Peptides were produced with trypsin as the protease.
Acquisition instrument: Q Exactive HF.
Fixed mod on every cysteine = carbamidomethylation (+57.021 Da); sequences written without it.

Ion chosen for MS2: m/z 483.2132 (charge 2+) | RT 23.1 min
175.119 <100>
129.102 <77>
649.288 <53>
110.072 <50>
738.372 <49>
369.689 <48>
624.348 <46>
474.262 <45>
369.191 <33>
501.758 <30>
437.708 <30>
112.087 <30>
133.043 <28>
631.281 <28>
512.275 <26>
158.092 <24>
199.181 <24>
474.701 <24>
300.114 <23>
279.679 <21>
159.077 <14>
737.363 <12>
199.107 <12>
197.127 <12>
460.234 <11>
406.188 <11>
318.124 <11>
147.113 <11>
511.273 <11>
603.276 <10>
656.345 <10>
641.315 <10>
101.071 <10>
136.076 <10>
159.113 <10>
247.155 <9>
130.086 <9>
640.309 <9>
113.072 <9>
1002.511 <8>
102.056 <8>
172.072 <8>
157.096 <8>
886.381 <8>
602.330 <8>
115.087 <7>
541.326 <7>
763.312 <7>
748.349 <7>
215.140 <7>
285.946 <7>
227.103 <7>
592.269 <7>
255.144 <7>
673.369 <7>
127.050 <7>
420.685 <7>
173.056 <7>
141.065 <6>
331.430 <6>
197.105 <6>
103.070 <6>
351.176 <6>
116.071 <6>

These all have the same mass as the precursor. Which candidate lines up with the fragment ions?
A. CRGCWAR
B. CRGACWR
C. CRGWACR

C, CRGWACR.

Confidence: 98%
What each peak is:
* 175.12 = y1
* 406.19 = y3
* 592.27 = y4
* 649.29 = y5
* 631.28 = b5
* 158.09 = y1-NH3
* 318.12 = y2-NH3
* 300.11 = b2-NH3
* 133.04 = a1
* 474.70 = p-NH3^2
* 112.09 = imm R-NH3